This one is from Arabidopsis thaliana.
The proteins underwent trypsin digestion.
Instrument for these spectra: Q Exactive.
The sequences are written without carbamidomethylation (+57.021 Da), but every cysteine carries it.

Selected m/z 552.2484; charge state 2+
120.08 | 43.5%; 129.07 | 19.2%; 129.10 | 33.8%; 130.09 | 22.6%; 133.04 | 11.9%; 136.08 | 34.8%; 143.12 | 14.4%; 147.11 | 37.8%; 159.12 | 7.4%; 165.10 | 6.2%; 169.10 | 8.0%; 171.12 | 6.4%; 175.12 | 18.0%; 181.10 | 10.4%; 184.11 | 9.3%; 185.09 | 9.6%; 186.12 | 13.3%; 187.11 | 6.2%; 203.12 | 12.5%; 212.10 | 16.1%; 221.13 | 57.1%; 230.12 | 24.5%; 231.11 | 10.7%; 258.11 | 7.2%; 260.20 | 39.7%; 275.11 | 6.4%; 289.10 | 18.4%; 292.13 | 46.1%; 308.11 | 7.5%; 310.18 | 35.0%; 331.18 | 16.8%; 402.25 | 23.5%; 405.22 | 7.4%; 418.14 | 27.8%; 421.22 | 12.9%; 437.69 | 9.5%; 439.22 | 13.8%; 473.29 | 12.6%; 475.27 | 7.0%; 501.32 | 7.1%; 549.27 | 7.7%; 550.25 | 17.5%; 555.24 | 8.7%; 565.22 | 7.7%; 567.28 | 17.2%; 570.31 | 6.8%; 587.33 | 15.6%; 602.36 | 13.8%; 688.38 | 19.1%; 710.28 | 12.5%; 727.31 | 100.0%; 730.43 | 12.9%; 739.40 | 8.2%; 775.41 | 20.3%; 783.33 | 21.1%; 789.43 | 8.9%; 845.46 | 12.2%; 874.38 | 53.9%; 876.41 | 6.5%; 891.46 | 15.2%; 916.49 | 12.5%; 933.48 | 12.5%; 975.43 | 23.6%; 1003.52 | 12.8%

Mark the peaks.
ion	m/z
y(1) +K	147.11
y(2) +Y	310.18
y(3) +E	439.22
y(4) +Q	567.28
y(5) +C	727.31
y(6) +F	874.38
y(6)^2	437.69
y(7) +T	975.43
b(2) +GA	129.07
b(3) +T	230.12
y(1)-H2O	129.10
y(1)-NH3	130.09
y(4)-H2O	549.27
y(4)-NH3	550.25
y(5)-NH3	710.28
b(3)-H2O	212.10
internal-QE	258.11
internal-CQ	289.10
internal-FC	308.11
internal-CQE	418.14
F immonium	120.08
C(cam) immonium	133.04
Y immonium	136.08

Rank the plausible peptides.
- GATFCQEYK: secure